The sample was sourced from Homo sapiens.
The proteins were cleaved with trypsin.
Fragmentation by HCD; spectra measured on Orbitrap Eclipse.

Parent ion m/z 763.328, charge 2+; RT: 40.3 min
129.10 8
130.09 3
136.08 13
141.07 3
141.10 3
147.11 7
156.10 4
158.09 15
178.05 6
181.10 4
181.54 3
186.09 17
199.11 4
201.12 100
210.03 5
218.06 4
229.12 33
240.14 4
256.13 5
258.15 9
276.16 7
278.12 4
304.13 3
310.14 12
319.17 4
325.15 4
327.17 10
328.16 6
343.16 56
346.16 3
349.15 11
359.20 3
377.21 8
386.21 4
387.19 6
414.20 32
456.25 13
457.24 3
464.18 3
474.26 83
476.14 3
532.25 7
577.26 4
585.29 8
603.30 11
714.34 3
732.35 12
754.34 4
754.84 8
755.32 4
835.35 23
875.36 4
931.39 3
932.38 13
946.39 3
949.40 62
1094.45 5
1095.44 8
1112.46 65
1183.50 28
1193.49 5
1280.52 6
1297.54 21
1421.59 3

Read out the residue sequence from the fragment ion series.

The precursor, m/z 763.328 with charge state 2+, has neutral mass 1524.641 Da.

y ladder (C-terminus first), start = water + proton (19.018):
y1 147.11: +128.09 = K
y2 276.16: +129.05 = E
y3 377.21: +101.05 = T
y4 474.26: +97.05 = P
y5 603.30: +129.04 = E
y6 732.35: +129.05 = E
y7 835.35: +103.00 = C
y8 949.40: +114.05 = N
y9 1112.46: +163.06 = Y
y10 1183.50: +71.04 = A
y11 1297.54: +114.04 = N
Whole peptide (MH+) minus the last y ion: 228.11 = a gap (could be D + L/I, or E + V, or M + P, in either order)

b series | from N-terminus | start H+ (1.007):
b2 229.12: +228.11 = a gap (could be D + L/I, or E + V, or M + P, in either order)
b3 343.16: +114.04 = N
b4 414.20: +71.04 = A
b5 577.26: +163.06 = Y

These singly charged ions give only part of the sequence: <228.11>NAYNCEEPTEK.

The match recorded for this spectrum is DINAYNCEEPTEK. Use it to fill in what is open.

228.11 = DI (calculated 228.111)
Peptide mass: 1524.640 Da (calculated).

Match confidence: 99%
Assigned peaks:
y_1	147.11
y_2	276.16
y_3	377.21
y_4	474.26
y_5	603.30
y_6	732.35
y_7	835.35
y_8	949.40
y_9	1112.46
y_10	1183.50
y_11	1297.54
b_2	229.12
b_3	343.16
b_4	414.20
b_5	577.26
y_1-H2O	129.10
y_1-NH3	130.09
y_2-H2O	258.15
y_3-H2O	359.20
y_4-H2O	456.25
y_5-H2O	585.29
y_6-H2O	714.34
y_8-H2O	931.39
y_8-NH3	932.38
y_9-H2O	1094.45
y_9-NH3	1095.44
y_11-NH3	1280.52
b_3-H2O	325.15
a_2	201.12
int NA-CO	158.09
int PT-H2O	181.10
int NA	186.09
int PT	199.11
int NC	218.06
int YN	278.12
int NAY	349.15
imm(Y)	136.08